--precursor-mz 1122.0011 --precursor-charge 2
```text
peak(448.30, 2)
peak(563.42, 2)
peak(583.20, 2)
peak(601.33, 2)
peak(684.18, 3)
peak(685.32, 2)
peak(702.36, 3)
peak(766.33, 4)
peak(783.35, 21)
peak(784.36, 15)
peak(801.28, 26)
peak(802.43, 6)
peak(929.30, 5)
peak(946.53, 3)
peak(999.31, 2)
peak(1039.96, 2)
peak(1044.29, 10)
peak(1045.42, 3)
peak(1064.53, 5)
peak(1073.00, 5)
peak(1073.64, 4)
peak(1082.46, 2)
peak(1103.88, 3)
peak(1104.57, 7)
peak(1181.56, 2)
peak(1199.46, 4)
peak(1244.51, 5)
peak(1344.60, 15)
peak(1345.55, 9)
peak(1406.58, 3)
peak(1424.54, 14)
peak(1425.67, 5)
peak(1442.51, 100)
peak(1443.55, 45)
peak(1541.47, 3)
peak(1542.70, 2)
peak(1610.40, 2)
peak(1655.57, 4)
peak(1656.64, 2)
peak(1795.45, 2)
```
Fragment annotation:
448.30  y4
929.30  y9
1044.29  y10 +D
1244.51  y12 +TV
1442.51  y14 +PT
1541.47  y15 +V
1655.57  y16 +N
702.36  b6
801.28  b7 +V
999.31  b9 +PT
1199.46  b11 +TV
946.53  y10-H3PO4
1045.42  y11-H3PO4
1344.60  y14-H3PO4
1424.54  y14-H2O
684.18  b6-H2O
783.35  b7-H2O
1082.46  b10-H2O
1181.56  b11-H2O
802.43  b7 M+1
1425.67  y14-H2O M+1
1443.55  y14 M+1
1656.64  y16 M+1
Potential peptides:
1. SIEEENVPTTVDS(ph)GAADTTVK: 0.98
Mods: phosphorylation on S13 | Chemical formula: C89H148N23O42P | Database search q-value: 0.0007 | Order not fixed by the main ion series: S1-E5, P8-T9, T10-V11, S13-D17, T18-K21

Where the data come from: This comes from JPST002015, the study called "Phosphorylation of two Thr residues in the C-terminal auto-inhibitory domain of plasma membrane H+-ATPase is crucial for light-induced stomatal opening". Species sampled: Arabidopsis thaliana. Experimental condition: material: guard cell protoplasts; extract: phosphopeptides (HAMMOC enrichment). The enzyme used for digestion was trypsin. Source instrument: LTQ Orbitrap. Expect fragment mass errors of up to 0.5 m/z.